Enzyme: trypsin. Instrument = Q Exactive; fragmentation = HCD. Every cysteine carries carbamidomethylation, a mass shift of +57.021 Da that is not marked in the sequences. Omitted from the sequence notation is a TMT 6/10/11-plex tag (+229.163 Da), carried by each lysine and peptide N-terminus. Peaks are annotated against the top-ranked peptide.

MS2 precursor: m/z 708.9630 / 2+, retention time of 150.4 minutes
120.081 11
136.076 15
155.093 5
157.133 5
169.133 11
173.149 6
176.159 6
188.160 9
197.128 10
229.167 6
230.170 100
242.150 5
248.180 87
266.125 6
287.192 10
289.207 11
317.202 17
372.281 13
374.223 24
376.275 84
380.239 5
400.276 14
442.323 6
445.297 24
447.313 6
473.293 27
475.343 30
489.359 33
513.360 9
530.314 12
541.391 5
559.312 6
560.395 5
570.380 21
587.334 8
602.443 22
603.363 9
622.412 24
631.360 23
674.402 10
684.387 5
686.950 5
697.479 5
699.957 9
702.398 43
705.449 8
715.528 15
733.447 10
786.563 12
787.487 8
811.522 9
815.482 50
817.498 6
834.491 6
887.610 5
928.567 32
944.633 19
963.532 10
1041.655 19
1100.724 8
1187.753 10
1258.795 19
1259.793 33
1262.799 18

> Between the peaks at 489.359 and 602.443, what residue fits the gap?
Peak-to-peak difference 113.084; matches leucine or isoleucine (L/I), residue mass 113.084.

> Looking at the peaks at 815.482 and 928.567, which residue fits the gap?
Spacing 113.085 -> leucine or isoleucine (L/I), residue mass 113.084.

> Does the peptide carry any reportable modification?
Nope.

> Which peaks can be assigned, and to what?
230.17	intact tag
289.21	a1
317.20	b1
374.22	b2
376.28	y1
445.30	a3
473.29	b3
489.36	y2
530.31	b4
602.44	y3
603.36	a5
631.36	b5
674.40	a6
684.39	b6-H2O
699.96	prec-H2O^2
702.40	b6
715.53	y4
786.56	y5
787.49	a7
815.48	b7
887.61	y6
928.57	b8
944.63	y7
1041.66	b9
1100.72	y9

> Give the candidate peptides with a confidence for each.
SGVGTALLLK, 0.99

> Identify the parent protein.
Transferrin receptor protein 1 (TFRC, P02786), residues 419 to 428.

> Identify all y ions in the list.
y1, y2, y3, y4, y5, y6, y7 and y9.

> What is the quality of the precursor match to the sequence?
The m/z calculates to 708.9631, so the error is -0.2 ppm.

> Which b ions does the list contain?
b1, b2, b3, b4, b5, b6, b7, b8 and b9.